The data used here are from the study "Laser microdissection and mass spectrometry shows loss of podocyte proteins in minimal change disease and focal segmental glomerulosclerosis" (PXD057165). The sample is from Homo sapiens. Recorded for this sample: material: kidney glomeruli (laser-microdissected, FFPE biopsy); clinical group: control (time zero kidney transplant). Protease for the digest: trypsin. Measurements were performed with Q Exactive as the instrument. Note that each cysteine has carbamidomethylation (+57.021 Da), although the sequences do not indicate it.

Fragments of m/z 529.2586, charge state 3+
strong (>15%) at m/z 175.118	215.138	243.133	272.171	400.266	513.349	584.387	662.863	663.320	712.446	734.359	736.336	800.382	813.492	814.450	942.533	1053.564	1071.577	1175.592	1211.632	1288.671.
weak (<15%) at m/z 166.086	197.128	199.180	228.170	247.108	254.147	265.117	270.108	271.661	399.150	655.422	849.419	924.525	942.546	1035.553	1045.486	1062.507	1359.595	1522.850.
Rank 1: LLDDSEISCHIQR [0.90]
Monoisotopic mass: 1584.7566 Da
Precursor error: -1.7 ppm
Explained intensity: 6%
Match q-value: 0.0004
Protein: FERM domain-containing protein 3 (FRMD3, A2A2Y4)
Residues: 38-50
Taxon: Homo sapiens
Residues whose order the peaks leave open: D3-I7, S8-Q12
Fragment ions:
y1	175.118
y6	800.382
a2	199.180
y11	1359.595